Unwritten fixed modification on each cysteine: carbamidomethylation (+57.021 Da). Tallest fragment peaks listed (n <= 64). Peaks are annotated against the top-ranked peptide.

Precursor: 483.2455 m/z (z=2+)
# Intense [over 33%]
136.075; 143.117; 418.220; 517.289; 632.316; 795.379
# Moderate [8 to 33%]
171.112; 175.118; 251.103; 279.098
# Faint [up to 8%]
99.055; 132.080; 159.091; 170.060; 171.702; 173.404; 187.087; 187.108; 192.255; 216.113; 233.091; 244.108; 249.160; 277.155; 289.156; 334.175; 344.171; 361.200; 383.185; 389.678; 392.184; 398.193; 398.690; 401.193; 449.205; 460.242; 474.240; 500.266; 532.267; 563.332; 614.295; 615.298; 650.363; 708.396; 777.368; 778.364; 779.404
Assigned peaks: 175.118 y1 +R, 361.200 y2 +W, 418.220 y3 +G, 517.289 y4 +V, 632.316 y5 +D, 795.379 y6 +Y, 398.193 y6^2, 171.112 b2 +GL, 334.175 b3 +Y, 449.205 b4 +D, 344.171 y2-17, 401.193 y3-17, 500.266 y4-17, 777.368 y6-18, 389.678 y6-17^2, 143.117 a2, 474.240 precursor-18^2, 216.113 internal-GW-28, 244.108 internal-GW, 249.160 internal-LY-28, 251.103 internal-YD-28, 277.155 internal-LY, 279.098 internal-YD, 392.184 internal-LYD, 136.075 immonium Y, 159.091 immonium W
Best match: GLYDVGWR (0.99)
Modifications: none | Calculated mass: 964.4767 Da | Precursor mass error: -0.2 ppm | Bond coverage: 6 of 7 | Observed mass: 964.476 Da | Order not shown by the fragments: G1-L2

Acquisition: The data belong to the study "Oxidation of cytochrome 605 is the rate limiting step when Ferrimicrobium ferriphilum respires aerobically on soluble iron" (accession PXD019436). The sample derives from Ferrimicrobium acidiphilum DSM 19497. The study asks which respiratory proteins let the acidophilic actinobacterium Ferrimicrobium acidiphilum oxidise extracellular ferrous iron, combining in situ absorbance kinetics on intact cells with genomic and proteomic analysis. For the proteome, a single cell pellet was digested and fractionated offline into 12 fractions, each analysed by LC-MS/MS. The sample: strain: DSM 19497; material: cells. Protein cleavage by trypsin. Note that the data were acquired on Orbitrap Fusion with HCD fragmentation.